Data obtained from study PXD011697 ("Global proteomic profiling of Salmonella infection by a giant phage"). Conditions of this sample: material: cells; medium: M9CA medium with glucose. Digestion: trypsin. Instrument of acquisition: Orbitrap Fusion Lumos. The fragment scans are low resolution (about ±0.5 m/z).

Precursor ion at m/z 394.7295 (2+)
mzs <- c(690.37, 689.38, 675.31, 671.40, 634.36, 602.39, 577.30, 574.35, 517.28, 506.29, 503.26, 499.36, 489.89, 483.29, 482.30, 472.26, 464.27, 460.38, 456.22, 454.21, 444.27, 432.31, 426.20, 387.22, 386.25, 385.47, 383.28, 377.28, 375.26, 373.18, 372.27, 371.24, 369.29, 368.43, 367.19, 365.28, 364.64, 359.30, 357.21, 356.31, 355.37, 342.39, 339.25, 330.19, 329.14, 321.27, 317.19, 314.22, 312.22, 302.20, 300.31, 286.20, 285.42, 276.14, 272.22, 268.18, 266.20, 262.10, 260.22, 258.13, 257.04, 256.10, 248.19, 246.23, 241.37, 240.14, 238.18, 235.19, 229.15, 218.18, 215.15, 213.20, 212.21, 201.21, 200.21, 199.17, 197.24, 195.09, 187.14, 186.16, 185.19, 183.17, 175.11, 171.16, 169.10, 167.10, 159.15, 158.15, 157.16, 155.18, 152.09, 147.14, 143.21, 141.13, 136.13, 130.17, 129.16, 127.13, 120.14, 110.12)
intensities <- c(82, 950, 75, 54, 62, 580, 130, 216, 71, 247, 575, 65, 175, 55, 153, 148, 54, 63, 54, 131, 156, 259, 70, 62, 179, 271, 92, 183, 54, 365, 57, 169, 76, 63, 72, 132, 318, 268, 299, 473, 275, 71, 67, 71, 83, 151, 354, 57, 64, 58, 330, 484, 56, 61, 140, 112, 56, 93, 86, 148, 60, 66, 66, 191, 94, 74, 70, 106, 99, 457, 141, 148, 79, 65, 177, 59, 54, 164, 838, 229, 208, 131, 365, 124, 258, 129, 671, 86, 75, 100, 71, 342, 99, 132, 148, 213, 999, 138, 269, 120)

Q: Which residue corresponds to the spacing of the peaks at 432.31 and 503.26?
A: The separation is 70.95, consistent with alanine (A) at residue mass 71.04.

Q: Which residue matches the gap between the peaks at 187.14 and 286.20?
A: gap=99.06; residue=valine (V); residue mass=99.07

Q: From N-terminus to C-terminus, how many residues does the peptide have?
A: 8 residues.

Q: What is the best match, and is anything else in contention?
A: {"VSVADVAK": "secure"}

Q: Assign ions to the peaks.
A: y1-H2O at 129.16, y1 at 147.14, a2 at 159.15, b2-H2O at 169.10, b2 at 187.14, y2-H2O at 200.21, y2 at 218.18, a3 at 258.13, b3-H2O at 268.18, b3 at 286.20, y3 at 317.19, b4-H2O at 339.25, y4 at 432.31, b5-H2O at 454.21, b5 at 472.26, y5 at 503.26, y6 at 602.39, y7-H2O at 671.40, y7 at 689.38, y7 13C at 690.37

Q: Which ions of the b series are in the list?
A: b2, b3 and b5.

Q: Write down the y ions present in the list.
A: y1, y2, y3, y4, y5, y6 and y7.

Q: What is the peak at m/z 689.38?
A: The peak at m/z 689.38 is the ion y7, which here means the last 7 residues (SVADVAK), charge 1+.

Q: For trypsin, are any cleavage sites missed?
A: None were missed.